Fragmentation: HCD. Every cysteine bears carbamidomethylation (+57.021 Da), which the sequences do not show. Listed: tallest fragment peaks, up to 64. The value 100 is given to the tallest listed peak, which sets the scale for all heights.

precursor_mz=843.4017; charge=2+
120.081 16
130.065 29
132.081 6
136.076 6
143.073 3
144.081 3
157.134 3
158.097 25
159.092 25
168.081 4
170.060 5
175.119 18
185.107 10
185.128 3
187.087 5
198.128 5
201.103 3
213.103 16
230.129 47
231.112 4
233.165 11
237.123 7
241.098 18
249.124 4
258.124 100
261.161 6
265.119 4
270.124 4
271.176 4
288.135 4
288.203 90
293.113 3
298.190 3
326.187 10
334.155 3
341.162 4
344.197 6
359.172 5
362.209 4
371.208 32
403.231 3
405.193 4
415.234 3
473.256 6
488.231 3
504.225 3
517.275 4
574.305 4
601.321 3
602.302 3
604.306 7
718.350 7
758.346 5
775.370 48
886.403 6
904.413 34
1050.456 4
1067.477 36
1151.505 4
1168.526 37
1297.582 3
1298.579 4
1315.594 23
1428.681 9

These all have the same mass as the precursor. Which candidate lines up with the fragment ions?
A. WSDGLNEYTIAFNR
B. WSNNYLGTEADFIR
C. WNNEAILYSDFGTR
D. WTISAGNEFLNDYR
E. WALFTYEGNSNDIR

E fits best. Match counts for b and y ions: 1 for A, 2 for B, 1 for C, 2 for D and 14 for E.

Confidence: 99%
Fragment matches: 120.081 is immonium F | 136.076 is immonium Y | 157.134 is int(AL-CO) | 159.092 is immonium W | 175.119 is y1 | 185.128 is int(AL) | 230.129 is a2 | 231.112 is int(FT-H2O) | 233.165 is int(LF-CO) | 237.123 is int(TY-CO) | 249.124 is int(FT) | 258.124 is b2 | 261.161 is int(LF) | 265.119 is int(TY) | 271.176 is y2-NH3 | 288.203 is y2 | 293.113 is int(YE) | 344.197 is int(LFT-H2O) | 362.209 is int(LFT) | 371.208 is b3 | 403.231 is y3 | 517.275 is y4 | 601.321 is b5-H2O | 604.306 is y5 | 718.350 is y6 | 758.346 is y7-NH3 | 775.370 is y7 | 886.403 is y8-H2O | 904.413 is y8 | 1050.456 is y9-NH3 | 1067.477 is y9 | 1168.526 is y10 | 1297.582 is y11-H2O | 1298.579 is y11-NH3 | 1315.594 is y11 | 1428.681 is y12